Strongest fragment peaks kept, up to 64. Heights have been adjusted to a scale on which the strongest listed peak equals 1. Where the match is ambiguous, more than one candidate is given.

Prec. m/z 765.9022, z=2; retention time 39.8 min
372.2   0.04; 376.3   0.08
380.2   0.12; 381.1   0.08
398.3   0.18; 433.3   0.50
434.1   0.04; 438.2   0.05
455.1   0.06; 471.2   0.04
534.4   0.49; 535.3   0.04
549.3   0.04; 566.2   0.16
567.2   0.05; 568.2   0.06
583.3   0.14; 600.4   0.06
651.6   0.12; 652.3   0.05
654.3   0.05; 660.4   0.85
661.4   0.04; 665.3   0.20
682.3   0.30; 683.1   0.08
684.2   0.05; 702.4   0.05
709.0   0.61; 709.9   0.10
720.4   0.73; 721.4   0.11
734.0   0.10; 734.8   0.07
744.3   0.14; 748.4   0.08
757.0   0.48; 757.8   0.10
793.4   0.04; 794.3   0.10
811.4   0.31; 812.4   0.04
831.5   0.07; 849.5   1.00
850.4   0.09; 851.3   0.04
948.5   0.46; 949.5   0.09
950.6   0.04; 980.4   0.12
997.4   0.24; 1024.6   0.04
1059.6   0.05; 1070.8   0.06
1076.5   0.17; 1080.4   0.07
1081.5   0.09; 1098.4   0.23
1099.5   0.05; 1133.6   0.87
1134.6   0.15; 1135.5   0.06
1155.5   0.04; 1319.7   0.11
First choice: NPWGQVEWTGK(tmt) (99%)
Chemical formula: C68[13C]4H104N17[15N]O19; Calculated monoisotopic mass: 1529.7830 Da; Precursor mass error: +4.5 ppm; Explained intensity: 88%; Bonds covered: 10 of 10; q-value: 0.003; Order not shown by the fragments: none
Ions assigned: 376.3 (y1); 380.2 (b3-H2O); 398.3 (b3); 433.3 (y2); 434.1 (y2 isotope); 438.2 (b4-NH3); 455.1 (b4); 534.4 (y3); 535.3 (y3 isotope); 566.2 (b5-NH3); 567.2 (b5-NH3 isotope); 583.3 (b5); 651.6 (y9-H2O 2+); 654.3 (a6); 660.4 (y9 2+); 665.3 (b6-NH3); 682.3 (b6); 702.4 (y4-H2O); 709.0 (y10 2+); 720.4 (y4); 721.4 (y4 isotope); 757.0 (p-H2O 2+); 793.4 (b7-H2O); 794.3 (b7-NH3); 811.4 (b7); 812.4 (b7 isotope); 831.5 (y5-H2O); 849.5 (y5); 850.4 (y5 isotope); 948.5 (y6); 949.5 (y6 isotope); 980.4 (b8-NH3); 997.4 (b8); 1059.6 (y7-NH3); 1076.5 (y7); 1080.4 (b9-H2O); 1081.5 (b9-NH3); 1098.4 (b9); 1099.5 (b9 isotope); 1133.6 (y8); 1134.6 (y8 isotope); 1155.5 (b10); 1319.7 (y9)

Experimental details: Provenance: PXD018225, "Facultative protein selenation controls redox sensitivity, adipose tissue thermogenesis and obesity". Sample species: Mus musculus. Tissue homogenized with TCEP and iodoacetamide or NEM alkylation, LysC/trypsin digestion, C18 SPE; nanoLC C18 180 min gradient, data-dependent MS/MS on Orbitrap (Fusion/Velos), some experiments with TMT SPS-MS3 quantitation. Digestion protease: trypsin. The spectra come from LTQ Orbitrap Velos, and fragmentation was by CID. Fragments were measured at unit resolution, so match them within 0.5 m/z.